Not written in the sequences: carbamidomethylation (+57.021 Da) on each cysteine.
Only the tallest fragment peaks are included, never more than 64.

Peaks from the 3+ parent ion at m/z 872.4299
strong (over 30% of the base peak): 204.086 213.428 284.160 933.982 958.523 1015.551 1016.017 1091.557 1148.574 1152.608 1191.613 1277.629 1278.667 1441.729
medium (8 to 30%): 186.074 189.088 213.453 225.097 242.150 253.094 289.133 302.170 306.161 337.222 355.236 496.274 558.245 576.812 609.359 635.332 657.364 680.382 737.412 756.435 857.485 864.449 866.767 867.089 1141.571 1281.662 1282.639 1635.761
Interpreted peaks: 657.36 = y6+, 756.44 = y7+ +V, 857.49 = y8+ +T, 958.52 = y9+ +T, 1015.55 = y10+ +G, 1152.61 = y11+ +H, 576.81 = y11++, 1281.66 = y12+ +E, 933.98 = y18++, 1141.57 = y21++ +DHY, 306.16 = a2+, 866.77 = p-NH3+++, 284.16 = internal TTV-H2O, 302.17 = internal TTV
Sequences that fit:
  WFDHYTGAEVKEHGTTVTVNAPR: 0.90
Modified residues: none; Precursor error: +4.4 ppm; Intensity explained: 36%; Bonds covered: 9 of 22; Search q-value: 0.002; From protein: Maltase (DPMN_083432, A0A9D3Y8W0); Protein positions: 2659-2681; Taxon: Dreissena polymorpha; Measured neutral mass: 2614.268 Da; Order not shown by the fragments: W1-F2, D3-Y5, T6-K11, T18-R23

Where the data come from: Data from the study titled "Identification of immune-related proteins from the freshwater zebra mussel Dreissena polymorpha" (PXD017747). Species of origin: Dreissena polymorpha. Cleavage enzyme: trypsin. Instrument of acquisition: Q Exactive HF.